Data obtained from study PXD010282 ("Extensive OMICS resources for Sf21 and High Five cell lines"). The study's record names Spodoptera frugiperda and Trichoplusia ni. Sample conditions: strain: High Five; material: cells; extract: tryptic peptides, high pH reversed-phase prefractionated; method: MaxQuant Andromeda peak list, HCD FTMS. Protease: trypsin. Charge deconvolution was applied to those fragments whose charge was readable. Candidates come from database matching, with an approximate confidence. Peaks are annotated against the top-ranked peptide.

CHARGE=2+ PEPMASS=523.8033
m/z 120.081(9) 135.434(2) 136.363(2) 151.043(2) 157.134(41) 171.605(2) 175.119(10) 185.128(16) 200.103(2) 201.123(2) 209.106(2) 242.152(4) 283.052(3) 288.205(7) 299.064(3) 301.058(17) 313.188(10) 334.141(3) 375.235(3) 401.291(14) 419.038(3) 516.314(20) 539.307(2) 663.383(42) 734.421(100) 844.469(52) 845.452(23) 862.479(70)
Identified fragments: {"y1": 175.119, "y2": 288.205, "y3": 401.291, "y4": 516.314, "y5": 663.383, "y6": 734.421, "y7": 862.479, "b2": 185.128, "b3": 313.188, "y7-H2O": 844.469, "y7-NH3": 845.452, "a2": 157.134, "int. QA": 200.103, "int. LQ": 242.152, "int. AFD": 334.141, "imm F": 120.081}
Sequences that fit:
1. ALQAFDLLR | 99%
Mods: none; Precursor error: +0.0 ppm; Matched intensity: 91%; Bonds covered: 7 of 8; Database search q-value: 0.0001; Species: Trichoplusia ni; Neutral mass: 1045.592 Da